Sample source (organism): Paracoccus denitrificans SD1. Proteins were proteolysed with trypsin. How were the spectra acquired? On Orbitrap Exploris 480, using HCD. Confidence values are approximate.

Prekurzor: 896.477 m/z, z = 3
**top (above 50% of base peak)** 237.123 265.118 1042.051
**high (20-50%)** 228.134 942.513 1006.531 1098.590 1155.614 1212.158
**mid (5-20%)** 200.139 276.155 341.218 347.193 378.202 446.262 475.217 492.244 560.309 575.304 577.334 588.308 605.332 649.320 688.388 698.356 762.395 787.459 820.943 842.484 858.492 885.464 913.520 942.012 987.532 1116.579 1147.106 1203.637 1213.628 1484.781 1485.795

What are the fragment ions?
[(200.139, "int LN-CO"), (228.134, "int LN"), (237.123, "a2"), (265.118, "b2"), (276.155, "y2"), (341.218, "int LNI"), (347.193, "y3"), (378.202, "b3"), (446.262, "y4"), (475.217, "b4-NH3"), (492.244, "b4"), (575.304, "y5"), (577.334, "a5"), (588.308, "b5-NH3"), (605.332, "b5"), (688.388, "y6"), (787.459, "y7"), (820.943, "y15++"), (858.492, "y8"), (885.464, "y16++"), (942.012, "y17++"), (942.513, "y17++ 13C"), (987.532, "y9"), (1006.531, "y18++"), (1042.051, "y19++"), (1098.590, "y20++"), (1116.579, "y10"), (1147.106, "y21-NH3++"), (1155.614, "y21++"), (1203.637, "b10"), (1212.158, "y22++"), (1484.781, "y14"), (1485.795, "y14 13C")]

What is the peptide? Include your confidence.
TYLNIAELERPASLEEAVLEVAEK 99%